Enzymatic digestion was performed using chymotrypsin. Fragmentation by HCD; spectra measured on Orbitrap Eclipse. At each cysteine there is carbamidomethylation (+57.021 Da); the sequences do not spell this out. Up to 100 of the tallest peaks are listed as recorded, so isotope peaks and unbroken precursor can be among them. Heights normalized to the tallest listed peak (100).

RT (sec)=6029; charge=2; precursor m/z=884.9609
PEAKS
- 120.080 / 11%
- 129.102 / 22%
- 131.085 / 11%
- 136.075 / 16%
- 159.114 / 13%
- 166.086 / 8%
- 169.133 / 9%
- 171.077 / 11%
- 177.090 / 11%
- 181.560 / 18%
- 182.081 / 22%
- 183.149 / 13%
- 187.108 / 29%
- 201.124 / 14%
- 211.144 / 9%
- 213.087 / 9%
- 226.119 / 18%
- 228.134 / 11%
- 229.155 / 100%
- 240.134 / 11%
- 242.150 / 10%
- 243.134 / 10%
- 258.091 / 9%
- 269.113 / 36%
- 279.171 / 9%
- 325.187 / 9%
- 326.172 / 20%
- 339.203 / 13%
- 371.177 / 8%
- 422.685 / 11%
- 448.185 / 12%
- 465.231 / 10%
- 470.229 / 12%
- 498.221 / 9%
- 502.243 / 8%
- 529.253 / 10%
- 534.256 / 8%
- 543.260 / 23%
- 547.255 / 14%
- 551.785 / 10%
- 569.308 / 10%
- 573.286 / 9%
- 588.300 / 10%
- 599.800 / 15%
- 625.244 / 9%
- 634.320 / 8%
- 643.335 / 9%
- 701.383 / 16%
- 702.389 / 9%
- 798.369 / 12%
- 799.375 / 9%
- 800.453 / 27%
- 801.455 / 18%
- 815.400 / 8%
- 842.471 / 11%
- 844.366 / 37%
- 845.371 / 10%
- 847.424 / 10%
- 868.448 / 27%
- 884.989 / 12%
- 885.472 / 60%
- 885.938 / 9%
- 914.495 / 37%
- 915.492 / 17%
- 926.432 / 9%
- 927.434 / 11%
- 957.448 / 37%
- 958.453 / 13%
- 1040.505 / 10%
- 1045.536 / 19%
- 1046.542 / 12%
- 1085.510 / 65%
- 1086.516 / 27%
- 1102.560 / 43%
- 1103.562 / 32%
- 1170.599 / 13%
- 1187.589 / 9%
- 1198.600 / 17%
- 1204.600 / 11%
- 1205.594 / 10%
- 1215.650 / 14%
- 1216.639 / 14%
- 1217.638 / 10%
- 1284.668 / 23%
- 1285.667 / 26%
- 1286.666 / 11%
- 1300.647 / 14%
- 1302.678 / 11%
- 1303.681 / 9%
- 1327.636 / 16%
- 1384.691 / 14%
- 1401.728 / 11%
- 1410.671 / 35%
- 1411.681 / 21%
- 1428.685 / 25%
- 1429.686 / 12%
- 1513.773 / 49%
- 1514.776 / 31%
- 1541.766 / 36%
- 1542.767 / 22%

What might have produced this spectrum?
1. KVASSDLVNMGISVVSY: firm, 99%

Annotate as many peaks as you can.
182.081: y1 | 269.113: y2 | 1541.766: y15 | 588.300: b6 | 701.383: b7 | 800.453: b8 | 914.495: b9 | 1045.536: b10 | 1102.560: b11 | 551.785: b11++ | 1215.650: b12 | 1302.678: b13 | 1401.728: b14 | 211.144: b2-NH3 | 1284.668: b13-H2O | 643.335: b13-NH3++ | 136.075: imm Y | 702.389: b7 iso1 | 801.455: b8 iso1 | 915.492: b9 iso1 | 1046.542: b10 iso1 | 1103.562: b11 iso1 | 1285.667: b13-H2O iso1 | 1286.666: b13-H2O iso2 | 1303.681: b13 iso1 | 1542.767: y15 iso1

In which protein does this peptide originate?
Flotillin-1 (FLOT1, O75955), residues 133 to 149.

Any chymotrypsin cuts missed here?
1 left uncut: after L7.

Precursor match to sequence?
The theoretical value, m/z 884.9611, yields a relative error of -0.2 ppm.